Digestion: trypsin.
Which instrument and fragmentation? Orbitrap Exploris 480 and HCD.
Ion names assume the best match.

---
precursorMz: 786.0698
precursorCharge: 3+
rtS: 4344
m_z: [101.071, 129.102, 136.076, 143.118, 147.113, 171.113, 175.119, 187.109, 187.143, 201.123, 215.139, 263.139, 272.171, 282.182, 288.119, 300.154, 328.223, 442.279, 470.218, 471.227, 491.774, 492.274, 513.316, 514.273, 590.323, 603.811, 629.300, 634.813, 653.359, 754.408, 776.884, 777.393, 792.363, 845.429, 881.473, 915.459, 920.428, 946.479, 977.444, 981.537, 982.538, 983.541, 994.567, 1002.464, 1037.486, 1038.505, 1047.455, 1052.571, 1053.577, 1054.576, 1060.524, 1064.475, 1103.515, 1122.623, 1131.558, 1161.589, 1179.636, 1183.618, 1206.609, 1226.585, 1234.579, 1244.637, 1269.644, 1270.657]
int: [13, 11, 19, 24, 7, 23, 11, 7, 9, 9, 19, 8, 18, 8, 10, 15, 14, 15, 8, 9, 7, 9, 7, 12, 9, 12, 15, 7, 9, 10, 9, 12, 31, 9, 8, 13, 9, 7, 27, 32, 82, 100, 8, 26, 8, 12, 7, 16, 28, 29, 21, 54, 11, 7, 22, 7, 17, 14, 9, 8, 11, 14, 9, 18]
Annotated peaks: 175.119 is y1 +R; 272.171 is y2 +P; 514.273 is y4 +NQ; 629.300 is y5 +D; 792.363 is y6 +Y; 920.428 is y7 +Q; 977.444 is y8 +G; 1064.475 is y9 +S; 1234.579 is y11 +GI; 915.459 is y16(2+); 171.113 is b2 +GL; 300.154 is b3 +E; 881.473 is b8; 1122.623 is b10 +IQ; 1179.636 is b11 +G; 590.323 is b11(2+); 1047.455 is y9-17; 143.118 is a2; 653.359 is int. PKEIQG; 101.071 is Q immonium; 136.076 is Y immonium
Candidates, best first: {"GLELNPKEIQGISGQYDNQPR": "99%"}
Mods: none
Calculated mass: 2355.1819 Da
Matched intensity: 34%
Bond coverage: 14 of 20
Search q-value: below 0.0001
Precursor neutral mass: 2355.188 Da
Further peaks fit a co-eluting peptide: TIIIANTSNMPVAAR (2+, m/z 786.43): 215.139 is b2; 328.223 is b3; 513.316 is y5; 845.429 is y8; 946.479 is y9; 1060.524 is y10; 1131.558 is y11; 1244.637 is y12